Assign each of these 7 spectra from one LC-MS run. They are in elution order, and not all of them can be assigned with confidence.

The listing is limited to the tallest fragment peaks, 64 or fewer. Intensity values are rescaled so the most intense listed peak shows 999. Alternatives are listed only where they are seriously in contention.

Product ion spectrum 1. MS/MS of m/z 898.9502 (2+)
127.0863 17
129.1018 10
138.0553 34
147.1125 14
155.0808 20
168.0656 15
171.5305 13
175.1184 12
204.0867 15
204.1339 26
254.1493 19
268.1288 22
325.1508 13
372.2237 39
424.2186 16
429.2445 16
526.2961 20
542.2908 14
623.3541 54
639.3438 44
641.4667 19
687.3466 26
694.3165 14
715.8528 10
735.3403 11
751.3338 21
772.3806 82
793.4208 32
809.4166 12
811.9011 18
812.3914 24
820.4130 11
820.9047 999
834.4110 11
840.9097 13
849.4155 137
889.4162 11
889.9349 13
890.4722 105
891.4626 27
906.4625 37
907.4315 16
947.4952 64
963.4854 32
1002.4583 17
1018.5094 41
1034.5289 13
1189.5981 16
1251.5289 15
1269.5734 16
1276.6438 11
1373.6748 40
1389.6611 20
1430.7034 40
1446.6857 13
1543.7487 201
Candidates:
1. VGPP(+15.99)GPSGNAGPPGPP(+15.99)GPAGK, about even, 40%
2. VGPP(+15.99)GPSGNAGPP(+15.99)GPPGPAGK, less likely, 30%
The fragments leave the site open.
Peak identities, taking the likeliest candidate: 127.09 internal GP-CO, 129.10 a2, 147.11 y1, 155.08 internal GP, 204.13 y2, 254.15 b3, 268.13 internal GPP(+15.99), 325.15 internal GPP(+15.99)G, 372.22 y4, 424.22 b5, 429.24 y5, 542.29 y6, 639.34 y7, 687.35 y16++, 715.85 y17++, 772.38 y18++, 793.42 y9, 811.90 y19-H2O++, 812.39 y19-NH3++, 820.90 y19++, 840.91 y20-NH3++, 849.42 y20++, 889.42 b11-H2O, 889.93 precursor-H2O++, 890.47 y10, 907.43 b11, 947.50 y11, 1189.60 y14, 1373.67 y16, 1430.70 y17, 1543.75 y18

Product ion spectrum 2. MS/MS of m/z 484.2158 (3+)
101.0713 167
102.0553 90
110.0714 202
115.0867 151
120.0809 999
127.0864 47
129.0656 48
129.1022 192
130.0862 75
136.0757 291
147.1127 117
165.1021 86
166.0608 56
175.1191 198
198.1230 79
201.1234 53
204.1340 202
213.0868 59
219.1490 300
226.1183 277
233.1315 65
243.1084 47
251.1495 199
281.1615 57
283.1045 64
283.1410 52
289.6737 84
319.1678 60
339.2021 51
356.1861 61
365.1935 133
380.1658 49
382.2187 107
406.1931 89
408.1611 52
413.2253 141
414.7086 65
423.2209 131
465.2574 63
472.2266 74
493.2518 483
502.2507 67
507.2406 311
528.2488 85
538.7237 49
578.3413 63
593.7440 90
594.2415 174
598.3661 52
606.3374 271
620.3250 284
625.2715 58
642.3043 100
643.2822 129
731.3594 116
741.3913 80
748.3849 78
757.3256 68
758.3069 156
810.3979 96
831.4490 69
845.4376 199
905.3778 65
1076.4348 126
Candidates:
1. VFQGNFDN(+0.98)DTHR, highly likely, 95%
Elemental formula: C62H87N19O22 | Mass error: -1.2 ppm | Matched intensity: 34% | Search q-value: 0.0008 | Protein match: EGF-like repeat and discoidin I-like domain-containing protein 3 (EDIL3, A0A8C0Q139) | Residues the ladder does not order: V1-Q3, G4-N5, T10-H11
Peak identities: 101.07 Q immonium, 110.07 H immonium, 120.08 F immonium, 175.12 y1, 219.15 a2, 413.23 y3, 528.25 y4, 538.72 y9++, 593.74 y10-H2O++, 594.24 y10-NH3++, 625.27 y5-H2O, 643.28 y5, 758.31 y6, 905.38 y7, 1076.43 y9

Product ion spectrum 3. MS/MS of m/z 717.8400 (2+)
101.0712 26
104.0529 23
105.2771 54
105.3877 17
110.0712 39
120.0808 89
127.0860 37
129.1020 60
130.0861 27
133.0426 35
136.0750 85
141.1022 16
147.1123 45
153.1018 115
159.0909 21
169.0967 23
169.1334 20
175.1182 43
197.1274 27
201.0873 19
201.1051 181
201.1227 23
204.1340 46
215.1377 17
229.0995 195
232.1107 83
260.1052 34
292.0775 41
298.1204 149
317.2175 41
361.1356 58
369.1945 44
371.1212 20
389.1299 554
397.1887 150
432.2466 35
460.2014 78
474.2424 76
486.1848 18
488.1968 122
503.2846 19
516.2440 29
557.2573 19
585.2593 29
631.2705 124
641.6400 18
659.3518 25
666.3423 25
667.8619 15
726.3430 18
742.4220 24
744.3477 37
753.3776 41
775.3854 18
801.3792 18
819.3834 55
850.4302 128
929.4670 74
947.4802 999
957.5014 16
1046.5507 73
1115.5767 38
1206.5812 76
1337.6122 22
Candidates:
1. PMC(+57.02)VPPSYADLGK, highly likely, 85%
Elemental formula: C63H99N15O19S2 | Mass error: -2.0 ppm | Matched intensity: 75% | Residues the ladder does not order: none
Peak identities: 104.05 M immonium, 129.10 y1-H2O, 130.09 y1-NH3, 133.04 C(cam) immonium, 136.08 Y immonium, 147.11 y1, 169.13 internal VP-CO, 197.13 internal VP, 201.11 a2, 204.13 y2, 229.10 b2, 232.11 internal C(+57.02)V-CO, 260.11 internal C(+57.02)V, 292.08 internal MC(+57.02), 317.22 y3, 361.14 a3, 371.12 b3-H2O, 389.13 b3, 432.25 y4, 460.20 a4, 474.24 y9++, 488.20 b4, 503.28 y5, 516.24 internal PPSYA, 557.26 a5, 585.26 b5, 631.27 internal PPSYAD, 666.34 y6, 753.38 y7, 850.43 y8, 929.47 y9-H2O, 947.48 y9, 1046.55 y10, 1206.58 y11, 1337.61 y12

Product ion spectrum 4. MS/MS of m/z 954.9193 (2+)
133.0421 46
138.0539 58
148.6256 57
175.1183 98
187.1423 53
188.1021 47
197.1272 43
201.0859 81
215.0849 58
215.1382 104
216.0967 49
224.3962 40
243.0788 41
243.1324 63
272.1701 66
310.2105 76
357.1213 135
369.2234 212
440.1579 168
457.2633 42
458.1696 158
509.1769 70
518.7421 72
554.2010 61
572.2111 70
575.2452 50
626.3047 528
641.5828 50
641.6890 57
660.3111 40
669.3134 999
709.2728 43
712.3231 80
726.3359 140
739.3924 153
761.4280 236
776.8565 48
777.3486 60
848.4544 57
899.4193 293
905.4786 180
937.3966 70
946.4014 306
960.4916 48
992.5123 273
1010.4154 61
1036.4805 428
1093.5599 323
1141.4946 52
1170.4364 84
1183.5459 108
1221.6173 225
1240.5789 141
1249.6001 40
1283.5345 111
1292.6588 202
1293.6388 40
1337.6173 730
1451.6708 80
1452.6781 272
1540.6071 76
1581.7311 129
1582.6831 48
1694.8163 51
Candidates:
1. C(+39.99)VNTNPGFHC(+57.02)LPC(+57.02)PPR, more likely than not, 75%
Peak identities: 133.04 C(cam) immonium, 175.12 y1, 188.10 internal NT-CO, 215.08 a2, 216.10 internal NT, 243.08 b2, 272.17 y2, 357.12 b3, 369.22 y3, 440.16 b4-H2O, 458.17 b4, 518.74 y8++, 554.20 b5-H2O, 572.21 b5, 626.30 y5, 669.31 y11++, 712.32 internal PGFHC(+57.02)L, 726.34 y12++, 739.39 y6, 776.86 y13++, 899.42 y7, 946.40 precursor-NH3++, 1010.42 b9, 1036.48 y8, 1170.44 b10, 1183.55 y9, 1283.53 b11, 1337.62 y11, 1451.67 y12, 1540.61 b13

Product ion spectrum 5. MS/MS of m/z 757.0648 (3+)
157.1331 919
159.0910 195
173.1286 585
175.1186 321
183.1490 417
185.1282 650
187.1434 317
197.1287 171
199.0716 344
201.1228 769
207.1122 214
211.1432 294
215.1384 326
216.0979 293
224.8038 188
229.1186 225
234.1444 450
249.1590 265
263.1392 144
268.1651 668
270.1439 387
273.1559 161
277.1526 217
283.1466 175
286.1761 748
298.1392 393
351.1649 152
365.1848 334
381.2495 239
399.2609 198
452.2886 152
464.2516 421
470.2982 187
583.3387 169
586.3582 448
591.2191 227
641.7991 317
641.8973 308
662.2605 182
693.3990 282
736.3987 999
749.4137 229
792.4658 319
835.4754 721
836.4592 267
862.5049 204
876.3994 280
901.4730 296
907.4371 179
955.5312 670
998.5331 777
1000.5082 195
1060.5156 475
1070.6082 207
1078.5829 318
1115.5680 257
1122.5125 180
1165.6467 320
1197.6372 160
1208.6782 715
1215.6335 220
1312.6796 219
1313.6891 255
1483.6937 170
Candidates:
1. SITIANQTNC(+57.02)PLYVTKVMSK via the M+1 peak, highly likely, 90%
Elemental formula: C98H166N26O31S2 | Matched intensity: 20% | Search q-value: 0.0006 | Protein match: Dihydropyrimidinase-related protein 2 (DPYSL2, A0A8C0PKC1) | Residues the ladder does not order: S1-I2, T3-C10, P11-L12, T15-K16, S19-K20
Peak identities: 173.13 a2, 201.12 b2, 234.14 y2, 365.18 y3, 464.25 y4, 583.34 y10++, 693.40 y6, 792.47 y7, 955.53 y8, 1165.65 y10

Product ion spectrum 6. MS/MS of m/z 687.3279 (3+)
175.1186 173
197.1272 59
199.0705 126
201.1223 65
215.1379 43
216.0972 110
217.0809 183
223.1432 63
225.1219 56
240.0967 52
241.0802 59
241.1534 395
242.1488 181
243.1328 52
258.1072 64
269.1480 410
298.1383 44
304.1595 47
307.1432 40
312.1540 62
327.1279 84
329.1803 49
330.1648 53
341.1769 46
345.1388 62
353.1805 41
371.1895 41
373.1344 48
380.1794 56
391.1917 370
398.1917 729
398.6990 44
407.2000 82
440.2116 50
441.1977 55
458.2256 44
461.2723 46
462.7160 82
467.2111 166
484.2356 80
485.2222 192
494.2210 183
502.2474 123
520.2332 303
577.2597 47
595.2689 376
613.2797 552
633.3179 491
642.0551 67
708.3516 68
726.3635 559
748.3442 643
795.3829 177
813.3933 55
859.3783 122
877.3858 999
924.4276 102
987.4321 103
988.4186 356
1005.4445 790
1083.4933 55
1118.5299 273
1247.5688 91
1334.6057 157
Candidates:
1. (+26.02)-ELESQISELQEDLESER, highly likely, 85%
Mass error: +1.2 ppm | Matched intensity: 91% | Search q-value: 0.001 | Protein match: Myosin-9 (MYH9, Q258K2) | Residues the ladder does not order: E1-L2
Peak identities: 175.12 y1, 199.07 internal ES-H2O, 201.12 internal IS, 215.14 internal LE-CO, 216.10 internal SQ, 217.08 internal ES, 225.12 internal LE-H2O, 240.10 internal QE-H2O, 241.15 a2, 242.15 internal QI, 243.13 internal LE, 258.11 internal QE, 269.15 b2, 304.16 y2, 312.15 internal LES-H2O, 327.13 internal ESQ-H2O, 329.18 internal SQI, 330.16 internal LES, 345.14 internal ESQ, 353.18 internal ELQ-H2O, 371.19 internal ELQ, 373.13 internal QED, 380.18 b3-H2O, 391.19 y3, 398.19 b3, 458.23 internal LESQ, 467.21 b4-H2O, 485.22 b4, 494.22 y8-H2O++, 520.23 y4, 595.27 b5-H2O, 613.28 b5, 633.32 y5, 708.35 b6-H2O, 726.36 b6, 748.34 y6, 795.38 b7-H2O, 813.39 b7, 859.38 y7-H2O, 877.39 y7, 924.43 b8-H2O, 987.43 y8-H2O, 988.42 y8-NH3, 1005.44 y8, 1118.53 y9, 1247.57 y10, 1334.61 y11

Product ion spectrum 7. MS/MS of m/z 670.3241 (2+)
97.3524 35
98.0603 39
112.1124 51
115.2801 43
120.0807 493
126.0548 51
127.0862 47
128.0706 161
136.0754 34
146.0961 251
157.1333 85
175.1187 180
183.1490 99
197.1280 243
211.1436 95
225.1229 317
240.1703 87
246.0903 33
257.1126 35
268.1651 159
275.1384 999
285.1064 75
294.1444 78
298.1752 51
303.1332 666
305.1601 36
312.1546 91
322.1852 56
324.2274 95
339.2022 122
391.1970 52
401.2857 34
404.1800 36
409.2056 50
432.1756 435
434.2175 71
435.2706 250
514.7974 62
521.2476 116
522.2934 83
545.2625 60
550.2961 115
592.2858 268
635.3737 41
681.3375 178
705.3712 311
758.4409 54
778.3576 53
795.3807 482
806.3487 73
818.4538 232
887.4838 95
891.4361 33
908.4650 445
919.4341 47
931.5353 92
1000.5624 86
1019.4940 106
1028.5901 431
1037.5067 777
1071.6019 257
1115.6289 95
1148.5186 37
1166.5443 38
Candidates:
1. (+26.02)-FEELNMDLFR, highly likely, 85%
Mass error: +4.3 ppm | Matched intensity: 55% | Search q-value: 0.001 | Protein match: Endoplasmic reticulum chaperone BIP (HSPA5, A0A8C0MIT4) | Residues the ladder does not order: none
Peak identities: 120.08 F immonium, 146.10 a1, 175.12 y1, 246.09 internal NM, 275.14 a2, 303.13 b2, 305.16 y2-NH3, 322.19 y2, 404.18 a3, 432.18 b3, 435.27 y3, 545.26 b4, 550.30 y4, 681.34 y5, 778.36 y6-NH3, 795.38 y6, 891.44 y7-NH3, 908.47 y7, 1019.49 y8-H2O, 1037.51 y8, 1166.54 y9

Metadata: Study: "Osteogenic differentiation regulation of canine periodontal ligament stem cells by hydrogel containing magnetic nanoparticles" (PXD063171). The sample is from Canis lupus lupus. Recorded for this sample: material: periodontal ligament stem cells. For digestion, trypsin was used. Acquisition instrument: Q Exactive.